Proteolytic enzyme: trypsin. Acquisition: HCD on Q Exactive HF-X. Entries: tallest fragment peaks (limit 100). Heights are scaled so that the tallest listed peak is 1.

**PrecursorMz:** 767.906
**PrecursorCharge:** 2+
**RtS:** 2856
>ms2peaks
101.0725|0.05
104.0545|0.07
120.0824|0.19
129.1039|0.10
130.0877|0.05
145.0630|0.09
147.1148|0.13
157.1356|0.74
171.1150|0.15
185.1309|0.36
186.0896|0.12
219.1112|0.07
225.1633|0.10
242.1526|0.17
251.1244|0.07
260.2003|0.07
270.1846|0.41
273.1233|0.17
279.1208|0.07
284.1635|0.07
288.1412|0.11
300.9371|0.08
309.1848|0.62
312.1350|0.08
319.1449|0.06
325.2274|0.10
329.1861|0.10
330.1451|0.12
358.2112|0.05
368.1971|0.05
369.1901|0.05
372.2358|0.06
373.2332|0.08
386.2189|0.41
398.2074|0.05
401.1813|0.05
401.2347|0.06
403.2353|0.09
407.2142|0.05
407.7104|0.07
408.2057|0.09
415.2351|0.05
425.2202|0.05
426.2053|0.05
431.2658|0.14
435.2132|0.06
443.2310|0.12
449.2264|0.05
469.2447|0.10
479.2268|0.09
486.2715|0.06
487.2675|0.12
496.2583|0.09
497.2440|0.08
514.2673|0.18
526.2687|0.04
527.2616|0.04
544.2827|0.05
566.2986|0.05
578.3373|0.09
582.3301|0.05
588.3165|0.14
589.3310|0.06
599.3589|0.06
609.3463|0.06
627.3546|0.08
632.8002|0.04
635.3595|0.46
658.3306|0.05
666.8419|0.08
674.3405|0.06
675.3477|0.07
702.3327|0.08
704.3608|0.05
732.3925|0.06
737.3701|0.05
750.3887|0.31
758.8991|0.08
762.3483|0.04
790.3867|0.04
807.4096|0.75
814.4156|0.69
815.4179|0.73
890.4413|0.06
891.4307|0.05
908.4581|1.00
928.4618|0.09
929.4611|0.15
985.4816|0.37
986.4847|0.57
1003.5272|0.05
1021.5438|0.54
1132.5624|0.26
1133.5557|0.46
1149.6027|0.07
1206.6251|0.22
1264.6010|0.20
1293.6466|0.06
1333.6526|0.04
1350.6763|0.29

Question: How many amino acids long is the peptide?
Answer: Length: 16 residues.

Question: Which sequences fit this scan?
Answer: AIGSGQLTGN[Deamidated]GFGNLK (0.99)

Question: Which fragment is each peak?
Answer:
immonium Q 101.0725
immonium F 120.0824
y1-H2O 129.1039
y1-NH3 130.0877
int GS 145.0630
y1 147.1148
a2 157.1356
int IG 171.1150
b2 185.1309
int GQ 186.0896
b3 242.1526
y2 260.2003
int SGQ 273.1233
int FGN 319.1449
b4 329.1861
int GSGQ 330.1451
b5-H2O 368.1971
y4 431.2658
a6 486.2715
b6-H2O 496.2583
b6-NH3 497.2440
b6 514.2673
y11-H2O^2+ 566.2986
y5 578.3373
a7 599.3589
b7-H2O 609.3463
b7 627.3546
y6 635.3595
y14-H2O^2+ 666.8419
y15^2+ 732.3925
y7 750.3887
precursor-H2O^2+ 758.8991
y8-NH3 790.3867
y8 807.4096
y9-H2O 890.4413
y9-NH3 891.4307
y9 908.4581
y10-H2O 1003.5272
y10 1021.5438
y11 1149.6027
y12 1206.6251
y14-NH3 1333.6526
y14 1350.6763

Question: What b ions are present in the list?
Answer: b2, b3, b4, b6 and b7.